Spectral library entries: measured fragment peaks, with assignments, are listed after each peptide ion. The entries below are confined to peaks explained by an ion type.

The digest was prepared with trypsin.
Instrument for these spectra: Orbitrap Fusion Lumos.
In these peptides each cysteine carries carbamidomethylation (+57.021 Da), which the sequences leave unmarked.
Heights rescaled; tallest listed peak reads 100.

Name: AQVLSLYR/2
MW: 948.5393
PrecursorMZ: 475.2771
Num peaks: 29
136.076 4 immonium Y
158.092 2 y1-NH3
172.107 3 a2
173.128 1 internal LS-CO
175.119 13 y1
183.076 29 b2-NH3
183.113 2 internal LS-H2O
185.164 3 internal VL-CO
200.103 59 b2
201.124 2 internal LS
213.159 1 internal VL
282.146 2 b3-NH3
282.181 2 internal VLS-H2O
299.171 9 b3
300.194 1 internal VLS
321.155 10 y2-NH3
338.182 5 y2
364.186 1 internal SLY
434.238 3 y3-NH3
451.266 5 y3
521.273 2 y4-NH3
538.297 38 y4
633.373 2 y5-H2O
634.359 2 y5-NH3
651.381 66 y5
732.436 2 y6-H2O
750.450 100 y6
860.496 9 y7-H2O
861.478 16 y7-NH3
Estimated probability: 0.99

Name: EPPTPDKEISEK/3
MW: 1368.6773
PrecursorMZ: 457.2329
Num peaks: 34
102.054 3 a1
129.102 10 y1-H2O
130.086 5 y1-NH3
147.112 9 y1
173.092 1 y3-H2O++
185.092 2 internal PD-CO
199.073 2 internal SE-H2O
199.107 20 a2
209.092 33 b2-H2O
213.086 4 internal PD
217.081 3 internal SE
227.102 2 b2
244.128 1 internal DK
258.144 2 y2-H2O
276.156 2 y2
341.180 5 internal PDK
345.178 1 y3-H2O
363.186 10 y3
367.206 2 y6++
414.216 1 y11+++
470.225 5 internal PDKE
476.269 7 y4
514.767 3 y9-H2O++
583.306 5 internal PDKEI
587.301 2 y5-H2O
605.314 9 y5
670.335 2 internal PDKEIS
733.406 12 y6
848.433 17 y7
927.473 8 y8-H2O
945.486 100 y8
1046.534 18 y9
1125.575 4 y10-H2O
1143.585 11 y10
Estimated probability: 0.99